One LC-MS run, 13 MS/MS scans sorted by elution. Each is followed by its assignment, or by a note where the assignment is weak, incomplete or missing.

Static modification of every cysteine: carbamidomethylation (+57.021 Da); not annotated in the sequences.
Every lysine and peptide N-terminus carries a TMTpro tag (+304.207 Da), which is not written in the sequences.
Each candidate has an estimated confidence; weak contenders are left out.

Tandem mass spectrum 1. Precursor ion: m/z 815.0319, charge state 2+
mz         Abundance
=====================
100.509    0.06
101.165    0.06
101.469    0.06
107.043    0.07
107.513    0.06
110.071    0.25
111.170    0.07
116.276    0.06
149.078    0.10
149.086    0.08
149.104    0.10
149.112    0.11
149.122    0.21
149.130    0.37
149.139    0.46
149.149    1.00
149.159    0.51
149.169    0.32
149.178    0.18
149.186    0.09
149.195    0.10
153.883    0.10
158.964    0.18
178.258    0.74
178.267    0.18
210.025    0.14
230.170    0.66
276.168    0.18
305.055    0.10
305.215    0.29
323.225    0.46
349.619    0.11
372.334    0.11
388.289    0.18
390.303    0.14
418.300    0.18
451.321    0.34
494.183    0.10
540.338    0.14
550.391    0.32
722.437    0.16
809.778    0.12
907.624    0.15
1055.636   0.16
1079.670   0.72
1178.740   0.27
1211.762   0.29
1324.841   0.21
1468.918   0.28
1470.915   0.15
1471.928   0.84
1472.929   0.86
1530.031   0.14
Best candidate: unknown

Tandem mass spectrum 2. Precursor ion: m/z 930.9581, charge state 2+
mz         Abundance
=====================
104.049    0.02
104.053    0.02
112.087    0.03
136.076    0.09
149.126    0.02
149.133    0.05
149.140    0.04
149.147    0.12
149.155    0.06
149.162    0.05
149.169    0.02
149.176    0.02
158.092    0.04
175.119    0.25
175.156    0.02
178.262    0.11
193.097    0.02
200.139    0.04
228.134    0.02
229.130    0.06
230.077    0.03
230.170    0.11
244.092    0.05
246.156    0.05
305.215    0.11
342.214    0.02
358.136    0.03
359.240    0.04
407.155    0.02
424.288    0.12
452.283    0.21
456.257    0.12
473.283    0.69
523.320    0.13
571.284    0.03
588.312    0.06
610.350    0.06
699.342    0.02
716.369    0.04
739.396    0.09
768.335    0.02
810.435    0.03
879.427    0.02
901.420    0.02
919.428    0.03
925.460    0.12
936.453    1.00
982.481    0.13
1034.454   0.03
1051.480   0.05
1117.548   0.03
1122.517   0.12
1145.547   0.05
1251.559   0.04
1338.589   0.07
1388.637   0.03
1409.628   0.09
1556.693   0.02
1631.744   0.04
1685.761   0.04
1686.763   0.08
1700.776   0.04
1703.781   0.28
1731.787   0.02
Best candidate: unknown

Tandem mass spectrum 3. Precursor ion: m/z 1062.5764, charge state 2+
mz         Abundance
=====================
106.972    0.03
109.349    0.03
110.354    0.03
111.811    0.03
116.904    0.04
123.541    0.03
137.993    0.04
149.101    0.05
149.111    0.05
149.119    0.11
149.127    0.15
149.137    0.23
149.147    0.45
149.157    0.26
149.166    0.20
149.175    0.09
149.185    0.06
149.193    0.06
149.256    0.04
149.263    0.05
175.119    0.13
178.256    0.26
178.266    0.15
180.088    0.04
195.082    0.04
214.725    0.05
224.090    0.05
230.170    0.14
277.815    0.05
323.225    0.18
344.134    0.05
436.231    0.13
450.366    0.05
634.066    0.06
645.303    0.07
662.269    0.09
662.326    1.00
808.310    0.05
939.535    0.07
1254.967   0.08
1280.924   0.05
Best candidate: unassigned

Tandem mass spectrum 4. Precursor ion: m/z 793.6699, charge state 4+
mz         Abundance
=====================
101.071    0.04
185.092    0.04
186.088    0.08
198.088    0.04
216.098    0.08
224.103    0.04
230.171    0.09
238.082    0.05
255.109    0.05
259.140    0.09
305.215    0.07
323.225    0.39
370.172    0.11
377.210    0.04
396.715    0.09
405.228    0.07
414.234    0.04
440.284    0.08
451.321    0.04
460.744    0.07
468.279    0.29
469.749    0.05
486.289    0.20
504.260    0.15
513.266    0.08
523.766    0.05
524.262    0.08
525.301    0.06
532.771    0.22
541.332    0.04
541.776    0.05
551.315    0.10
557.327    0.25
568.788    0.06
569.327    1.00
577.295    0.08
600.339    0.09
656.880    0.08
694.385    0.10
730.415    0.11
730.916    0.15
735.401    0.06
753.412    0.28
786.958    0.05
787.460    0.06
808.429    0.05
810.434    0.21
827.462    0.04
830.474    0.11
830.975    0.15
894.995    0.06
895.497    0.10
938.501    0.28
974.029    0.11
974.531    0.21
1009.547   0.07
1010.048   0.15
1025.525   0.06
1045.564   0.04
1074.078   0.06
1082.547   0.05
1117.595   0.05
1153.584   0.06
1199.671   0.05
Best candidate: no confident match

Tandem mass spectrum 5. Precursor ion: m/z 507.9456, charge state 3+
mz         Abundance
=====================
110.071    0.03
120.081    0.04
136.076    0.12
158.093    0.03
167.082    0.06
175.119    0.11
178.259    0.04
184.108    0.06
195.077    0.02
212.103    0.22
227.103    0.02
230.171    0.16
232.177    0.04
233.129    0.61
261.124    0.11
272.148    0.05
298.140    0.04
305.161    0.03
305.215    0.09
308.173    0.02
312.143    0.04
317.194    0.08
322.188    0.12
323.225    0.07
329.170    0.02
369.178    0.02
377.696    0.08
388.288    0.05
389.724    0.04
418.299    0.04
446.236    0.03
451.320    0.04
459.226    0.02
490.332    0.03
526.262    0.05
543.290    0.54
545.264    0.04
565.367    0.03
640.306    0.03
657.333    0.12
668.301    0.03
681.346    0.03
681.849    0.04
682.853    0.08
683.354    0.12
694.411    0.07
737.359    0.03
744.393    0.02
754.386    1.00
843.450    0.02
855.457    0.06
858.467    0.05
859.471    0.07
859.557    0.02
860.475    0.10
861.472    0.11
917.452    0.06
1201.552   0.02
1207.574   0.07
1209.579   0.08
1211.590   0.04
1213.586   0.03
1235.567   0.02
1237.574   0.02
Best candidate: unidentified

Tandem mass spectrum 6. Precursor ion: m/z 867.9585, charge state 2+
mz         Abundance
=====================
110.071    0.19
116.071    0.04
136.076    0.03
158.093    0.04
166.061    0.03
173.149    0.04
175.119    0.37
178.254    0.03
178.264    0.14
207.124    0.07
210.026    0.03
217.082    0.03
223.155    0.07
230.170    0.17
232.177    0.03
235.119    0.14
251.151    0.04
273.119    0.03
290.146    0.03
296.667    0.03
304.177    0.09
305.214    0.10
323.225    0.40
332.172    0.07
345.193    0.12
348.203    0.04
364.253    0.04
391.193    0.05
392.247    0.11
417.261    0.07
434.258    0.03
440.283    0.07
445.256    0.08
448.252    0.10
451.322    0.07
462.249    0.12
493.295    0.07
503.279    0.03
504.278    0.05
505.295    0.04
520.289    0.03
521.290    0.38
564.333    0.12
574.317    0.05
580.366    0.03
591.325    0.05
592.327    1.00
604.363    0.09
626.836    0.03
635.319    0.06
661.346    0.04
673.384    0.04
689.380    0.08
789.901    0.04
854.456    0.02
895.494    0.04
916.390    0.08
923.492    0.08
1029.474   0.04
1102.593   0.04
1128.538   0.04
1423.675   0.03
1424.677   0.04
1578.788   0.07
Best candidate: none found

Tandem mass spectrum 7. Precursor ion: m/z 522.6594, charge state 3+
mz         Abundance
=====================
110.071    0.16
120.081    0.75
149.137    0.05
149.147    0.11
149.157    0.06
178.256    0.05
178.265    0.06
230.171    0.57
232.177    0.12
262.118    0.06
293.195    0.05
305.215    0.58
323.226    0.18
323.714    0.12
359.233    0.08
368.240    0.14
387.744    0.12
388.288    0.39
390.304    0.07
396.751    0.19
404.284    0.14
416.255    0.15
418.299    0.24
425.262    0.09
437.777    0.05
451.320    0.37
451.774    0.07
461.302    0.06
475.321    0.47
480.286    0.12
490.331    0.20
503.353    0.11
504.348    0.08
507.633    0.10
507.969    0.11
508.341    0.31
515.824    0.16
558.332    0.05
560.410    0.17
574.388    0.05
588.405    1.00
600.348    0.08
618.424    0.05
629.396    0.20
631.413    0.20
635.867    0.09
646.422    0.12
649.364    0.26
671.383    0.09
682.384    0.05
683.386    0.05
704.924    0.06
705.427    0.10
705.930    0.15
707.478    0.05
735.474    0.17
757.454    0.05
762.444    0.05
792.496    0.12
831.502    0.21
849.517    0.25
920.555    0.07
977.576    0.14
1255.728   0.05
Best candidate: unknown

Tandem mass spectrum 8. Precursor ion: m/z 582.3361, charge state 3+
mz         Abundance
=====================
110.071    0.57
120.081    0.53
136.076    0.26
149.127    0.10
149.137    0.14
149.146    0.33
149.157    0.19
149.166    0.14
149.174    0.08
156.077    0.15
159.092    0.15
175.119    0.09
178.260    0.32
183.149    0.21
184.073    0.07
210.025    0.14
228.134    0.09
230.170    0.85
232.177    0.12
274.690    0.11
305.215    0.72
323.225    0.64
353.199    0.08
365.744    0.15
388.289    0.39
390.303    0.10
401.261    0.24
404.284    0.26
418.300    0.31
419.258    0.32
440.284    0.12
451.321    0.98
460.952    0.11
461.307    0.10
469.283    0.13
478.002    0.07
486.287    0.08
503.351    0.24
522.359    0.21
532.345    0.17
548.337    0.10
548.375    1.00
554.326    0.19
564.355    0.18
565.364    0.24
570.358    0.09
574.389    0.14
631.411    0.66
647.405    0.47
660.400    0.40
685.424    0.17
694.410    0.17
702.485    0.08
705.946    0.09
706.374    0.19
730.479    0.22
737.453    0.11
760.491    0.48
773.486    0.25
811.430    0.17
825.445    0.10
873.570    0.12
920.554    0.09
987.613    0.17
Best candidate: NLQLFMENK (98%)
Chemical formula: C66[13C]14H131N15[15N]4O21S; Calculated monoisotopic mass: 1743.9839 Da; Precursor error: +1.5 ppm; Backbone bonds with an ion: 8 of 8; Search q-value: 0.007; Source protein: DNA topoisomerase 1 (Top1, Q04750); Protein positions: 552-560; Stretches of unproven order: none
Assignments: {"120.081": "imm. F", "305.215": "cleaved tag", "419.258": "b1", "451.321": "y1", "532.345": "b2", "548.337": "y2-NH3", "565.364": "y2", "660.400": "b3", "694.410": "y3", "773.486": "b4", "825.445": "y4", "920.554": "b5"}

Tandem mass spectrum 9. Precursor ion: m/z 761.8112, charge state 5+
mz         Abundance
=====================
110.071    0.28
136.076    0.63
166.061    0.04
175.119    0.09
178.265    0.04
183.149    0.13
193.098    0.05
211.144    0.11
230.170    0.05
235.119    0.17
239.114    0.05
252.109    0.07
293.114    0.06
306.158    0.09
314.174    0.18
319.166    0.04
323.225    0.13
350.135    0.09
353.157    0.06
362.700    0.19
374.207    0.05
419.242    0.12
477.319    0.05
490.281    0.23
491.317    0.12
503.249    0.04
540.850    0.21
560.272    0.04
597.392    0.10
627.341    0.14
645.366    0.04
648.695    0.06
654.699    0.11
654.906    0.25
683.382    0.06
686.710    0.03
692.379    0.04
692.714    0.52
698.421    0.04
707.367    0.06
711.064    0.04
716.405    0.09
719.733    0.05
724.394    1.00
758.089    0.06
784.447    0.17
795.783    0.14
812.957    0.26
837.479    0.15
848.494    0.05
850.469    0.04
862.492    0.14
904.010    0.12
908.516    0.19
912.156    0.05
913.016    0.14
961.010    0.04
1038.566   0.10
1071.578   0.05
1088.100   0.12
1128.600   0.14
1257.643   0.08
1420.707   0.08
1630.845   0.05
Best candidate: not identified

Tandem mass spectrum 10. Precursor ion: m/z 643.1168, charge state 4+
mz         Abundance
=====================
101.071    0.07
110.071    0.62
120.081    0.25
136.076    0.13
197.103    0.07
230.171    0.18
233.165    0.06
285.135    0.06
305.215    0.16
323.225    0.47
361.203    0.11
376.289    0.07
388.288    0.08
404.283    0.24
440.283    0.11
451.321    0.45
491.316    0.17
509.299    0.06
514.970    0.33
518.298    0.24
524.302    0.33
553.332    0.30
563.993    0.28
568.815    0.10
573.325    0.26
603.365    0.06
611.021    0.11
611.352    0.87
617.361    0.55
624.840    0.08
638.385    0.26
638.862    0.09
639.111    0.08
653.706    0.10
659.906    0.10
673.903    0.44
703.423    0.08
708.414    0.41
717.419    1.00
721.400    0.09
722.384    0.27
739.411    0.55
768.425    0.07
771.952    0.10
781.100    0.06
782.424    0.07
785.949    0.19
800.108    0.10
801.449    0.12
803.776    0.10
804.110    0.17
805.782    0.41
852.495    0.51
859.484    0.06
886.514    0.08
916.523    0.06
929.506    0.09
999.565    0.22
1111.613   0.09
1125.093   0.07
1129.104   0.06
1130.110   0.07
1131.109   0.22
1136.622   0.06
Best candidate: unassigned

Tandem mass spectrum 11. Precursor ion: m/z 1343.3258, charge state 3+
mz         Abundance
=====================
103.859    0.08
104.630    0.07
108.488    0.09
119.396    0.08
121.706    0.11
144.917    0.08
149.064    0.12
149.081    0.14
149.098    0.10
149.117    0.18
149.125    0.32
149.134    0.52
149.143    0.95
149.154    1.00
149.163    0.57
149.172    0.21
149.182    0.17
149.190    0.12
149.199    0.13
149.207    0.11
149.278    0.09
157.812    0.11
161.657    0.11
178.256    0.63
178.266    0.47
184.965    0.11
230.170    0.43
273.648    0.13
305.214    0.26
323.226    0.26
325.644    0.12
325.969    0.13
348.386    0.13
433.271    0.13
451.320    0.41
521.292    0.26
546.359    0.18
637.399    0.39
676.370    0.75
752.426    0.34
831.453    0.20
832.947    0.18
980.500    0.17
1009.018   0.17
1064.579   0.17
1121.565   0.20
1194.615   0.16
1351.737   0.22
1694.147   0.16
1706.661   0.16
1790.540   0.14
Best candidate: unidentified

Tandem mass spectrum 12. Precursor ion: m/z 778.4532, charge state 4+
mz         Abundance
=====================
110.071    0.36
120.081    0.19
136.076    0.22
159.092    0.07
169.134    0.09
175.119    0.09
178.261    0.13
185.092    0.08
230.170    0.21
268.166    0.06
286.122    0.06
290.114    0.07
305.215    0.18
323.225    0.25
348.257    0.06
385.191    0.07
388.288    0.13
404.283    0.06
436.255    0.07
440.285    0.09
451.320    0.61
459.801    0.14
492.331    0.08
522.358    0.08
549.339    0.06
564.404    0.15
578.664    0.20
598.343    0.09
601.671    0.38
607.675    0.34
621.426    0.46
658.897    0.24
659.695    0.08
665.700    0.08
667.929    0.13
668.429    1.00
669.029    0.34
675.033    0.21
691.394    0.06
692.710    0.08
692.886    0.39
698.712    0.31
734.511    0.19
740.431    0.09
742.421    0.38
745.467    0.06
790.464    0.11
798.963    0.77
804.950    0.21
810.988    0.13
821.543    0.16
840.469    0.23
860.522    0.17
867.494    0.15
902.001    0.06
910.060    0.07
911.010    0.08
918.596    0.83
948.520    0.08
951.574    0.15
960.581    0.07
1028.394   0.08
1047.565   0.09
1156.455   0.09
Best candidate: no reliable match

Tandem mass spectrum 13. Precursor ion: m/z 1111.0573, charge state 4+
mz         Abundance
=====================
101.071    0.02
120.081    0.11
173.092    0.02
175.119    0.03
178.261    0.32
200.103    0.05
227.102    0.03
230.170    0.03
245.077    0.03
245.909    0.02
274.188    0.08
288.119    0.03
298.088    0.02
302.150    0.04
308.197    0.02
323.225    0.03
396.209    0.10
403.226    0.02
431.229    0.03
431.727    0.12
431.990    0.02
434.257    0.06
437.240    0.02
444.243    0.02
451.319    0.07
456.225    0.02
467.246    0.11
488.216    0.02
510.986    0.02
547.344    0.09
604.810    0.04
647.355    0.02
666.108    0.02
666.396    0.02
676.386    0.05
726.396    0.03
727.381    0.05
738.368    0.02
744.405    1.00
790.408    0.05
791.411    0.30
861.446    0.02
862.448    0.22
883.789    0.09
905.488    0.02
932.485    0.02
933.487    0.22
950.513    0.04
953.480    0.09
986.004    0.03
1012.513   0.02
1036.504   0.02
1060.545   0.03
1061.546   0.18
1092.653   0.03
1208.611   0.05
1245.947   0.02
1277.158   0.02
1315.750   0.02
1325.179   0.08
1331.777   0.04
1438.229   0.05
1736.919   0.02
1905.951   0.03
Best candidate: not identified

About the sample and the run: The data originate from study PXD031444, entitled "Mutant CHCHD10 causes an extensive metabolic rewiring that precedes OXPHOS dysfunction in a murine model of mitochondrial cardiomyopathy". organism=Mus musculus. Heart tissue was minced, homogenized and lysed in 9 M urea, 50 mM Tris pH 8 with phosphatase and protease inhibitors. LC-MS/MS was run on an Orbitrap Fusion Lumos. Experimental condition: material: heart. The peptides result from digestion with trypsin. These are HCD spectra acquired on Orbitrap Fusion Lumos.